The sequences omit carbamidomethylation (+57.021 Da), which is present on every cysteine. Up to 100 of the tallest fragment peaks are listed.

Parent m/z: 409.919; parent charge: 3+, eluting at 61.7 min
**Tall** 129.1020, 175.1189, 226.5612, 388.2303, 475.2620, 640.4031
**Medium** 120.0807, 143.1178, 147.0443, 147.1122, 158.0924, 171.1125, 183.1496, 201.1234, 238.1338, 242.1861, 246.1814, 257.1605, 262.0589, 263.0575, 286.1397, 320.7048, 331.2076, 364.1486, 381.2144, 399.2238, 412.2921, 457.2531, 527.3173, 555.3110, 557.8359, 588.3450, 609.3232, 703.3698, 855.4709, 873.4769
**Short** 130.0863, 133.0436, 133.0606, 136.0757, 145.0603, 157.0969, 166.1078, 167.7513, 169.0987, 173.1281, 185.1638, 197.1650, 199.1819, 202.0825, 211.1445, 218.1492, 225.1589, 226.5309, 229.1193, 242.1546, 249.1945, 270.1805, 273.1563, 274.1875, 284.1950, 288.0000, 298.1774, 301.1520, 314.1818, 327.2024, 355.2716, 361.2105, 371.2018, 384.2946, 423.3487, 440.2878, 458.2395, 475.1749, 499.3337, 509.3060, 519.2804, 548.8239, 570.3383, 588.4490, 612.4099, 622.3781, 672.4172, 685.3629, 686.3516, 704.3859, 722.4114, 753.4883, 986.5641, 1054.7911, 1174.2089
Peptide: IKLGLDLSGGVR
Estimated confidence: near certain
Competing matches: none
Molecular formula: C54H98N16O16
Theoretical neutral mass: 1226.7347 Da
Explained intensity: 70%
Backbone bonds with an ion: 11 of 11
Species: Fervidobacterium changbaicum
Precursor neutral mass: 1226.735 Da
Residues the ladder does not order: none
Ion assignments:
internal GV-CO 129.10
internal LG-CO 143.12
internal SG 145.06
internal GV 157.10
y1-NH3 158.09
y3^2 166.11
internal LG 171.11
internal LS-CO 173.13
y1 175.12
internal LS 201.12
internal SGG 202.08
b2-NH3 225.16
internal LD 229.12
y5^2 238.13
b2 242.19
y2-NH3 257.16
y2 274.19
internal LGL 284.20
internal GLD 286.14
internal SGGV 301.15
y3-NH3 314.18
b6^2 320.70
y3 331.21
b3 355.27
y4-NH3 371.20
a4 384.29
y4 388.23
internal LGLD 399.22
b4 412.29
y5-H2O 457.25
y5-NH3 458.24
y5 475.26
b11^2 527.32
y11-H2O^2 548.82
y11^2 557.84
y6-H2O 570.34
y6 588.35
a6 612.41
b6 640.40
y7-H2O 685.36
y7-NH3 686.35
y7 703.37
b7 753.49
y9-H2O 855.47
y9 873.48
y10 986.56

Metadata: Organism of origin: Fervidobacterium changbaicum. Sample details: strain: CBS-1; genome: CP026721. Digestion protease: trypsin. MS instrument: Orbitrap Exploris 480.